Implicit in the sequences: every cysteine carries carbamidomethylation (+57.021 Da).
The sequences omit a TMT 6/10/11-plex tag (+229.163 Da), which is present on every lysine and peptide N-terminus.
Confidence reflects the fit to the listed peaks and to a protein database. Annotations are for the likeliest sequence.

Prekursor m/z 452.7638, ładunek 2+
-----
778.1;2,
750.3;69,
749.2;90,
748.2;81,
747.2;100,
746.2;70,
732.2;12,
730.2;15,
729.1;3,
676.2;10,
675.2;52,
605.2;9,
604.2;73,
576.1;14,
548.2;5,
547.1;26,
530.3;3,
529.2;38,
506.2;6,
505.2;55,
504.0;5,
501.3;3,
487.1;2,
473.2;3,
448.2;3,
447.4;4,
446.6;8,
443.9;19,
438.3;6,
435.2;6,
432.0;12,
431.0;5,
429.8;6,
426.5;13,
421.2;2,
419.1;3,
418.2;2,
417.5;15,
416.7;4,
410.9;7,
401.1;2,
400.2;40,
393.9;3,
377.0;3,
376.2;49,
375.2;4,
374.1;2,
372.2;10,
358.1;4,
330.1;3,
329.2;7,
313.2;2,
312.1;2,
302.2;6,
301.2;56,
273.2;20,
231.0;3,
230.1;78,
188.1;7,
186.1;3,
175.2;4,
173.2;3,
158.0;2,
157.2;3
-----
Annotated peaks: 175.2 is y1 +R; 329.2 is y3 +GP; 400.2 is y4 +A; 547.1 is y5 +F; 604.2 is y6 +G; 301.2 is b1 +A; 358.1 is b2 +G; 505.2 is b3 +F; 576.1 is b4 +A; 730.2 is b6 +GP; 312.1 is y3-NH3; 487.1 is b3-H2O; 273.2 is a1; 443.9 is parent-H2O++; 401.1 is y4 isotope; 506.2 is b3 isotope; 605.2 is y6 isotope
Possible sequences:
- AGFAGPR | highly likely, 95%
PTMs: only the fixed ones; Precursor error: +0.1 ppm; Intensity explained: 30%; Species: Mus musculus; Precursor neutral mass: 903.513 Da; Residues the ladder does not order: G5-P6

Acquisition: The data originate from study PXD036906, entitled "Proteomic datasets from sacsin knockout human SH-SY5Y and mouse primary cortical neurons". Source organism: Mus musculus. The protease used was trypsin. Fragmentation by CID. MS2 resolution: low (0.5 m/z tolerance).